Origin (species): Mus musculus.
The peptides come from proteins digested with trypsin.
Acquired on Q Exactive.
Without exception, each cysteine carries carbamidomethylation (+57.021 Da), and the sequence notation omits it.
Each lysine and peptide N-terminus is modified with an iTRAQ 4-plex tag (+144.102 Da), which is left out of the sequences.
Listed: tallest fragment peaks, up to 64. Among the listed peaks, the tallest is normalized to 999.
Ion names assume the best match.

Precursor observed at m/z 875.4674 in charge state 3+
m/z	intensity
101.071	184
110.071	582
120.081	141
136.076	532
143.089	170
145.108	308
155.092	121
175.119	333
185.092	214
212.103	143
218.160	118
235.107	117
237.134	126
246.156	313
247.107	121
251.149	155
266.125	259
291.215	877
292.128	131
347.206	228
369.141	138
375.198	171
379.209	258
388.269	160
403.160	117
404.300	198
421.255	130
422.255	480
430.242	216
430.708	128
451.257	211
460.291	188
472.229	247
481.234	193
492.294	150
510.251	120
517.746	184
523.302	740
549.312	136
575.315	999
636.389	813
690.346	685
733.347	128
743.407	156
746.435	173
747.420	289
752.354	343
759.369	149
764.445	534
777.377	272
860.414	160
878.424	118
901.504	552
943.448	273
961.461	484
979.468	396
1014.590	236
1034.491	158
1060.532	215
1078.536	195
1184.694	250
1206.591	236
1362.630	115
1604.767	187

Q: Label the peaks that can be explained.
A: 291.215 y1; 422.255 y2; 523.302 y3; 636.389 y4; 764.445 y5; 901.504 y6; 451.257 y6²⁺; 1014.590 y7; 1184.694 y9; 246.156 b1; 347.206 b2; 460.291 b3; 575.315 b4; 690.346 b5; 777.377 b6; 878.424 b7; 979.468 b8; 1078.536 b9; 1206.591 b10; 746.435 y5-H2O; 747.420 y5-NH3; 759.369 b6-H2O; 860.414 b7-H2O; 961.461 b8-H2O; 1060.532 b9-H2O; 218.160 a1; 235.107 internal YA; 251.149 internal LH; 266.125 internal HQ; 292.128 internal QY; 379.209 internal LHQ; 421.255 internal GLLH; 492.294 internal LLHQ; 101.071 immonium Q; 110.071 immonium H; 136.076 immonium Y; 145.108 tag ion

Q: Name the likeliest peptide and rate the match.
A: TTLDN(+0.98)STTVQYAGLLHQLTMK - 99%

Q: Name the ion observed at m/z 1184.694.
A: The identity of the m/z 1184.694 peak is y9: the last 9 residues (GLLHQLTMK), charge 1+.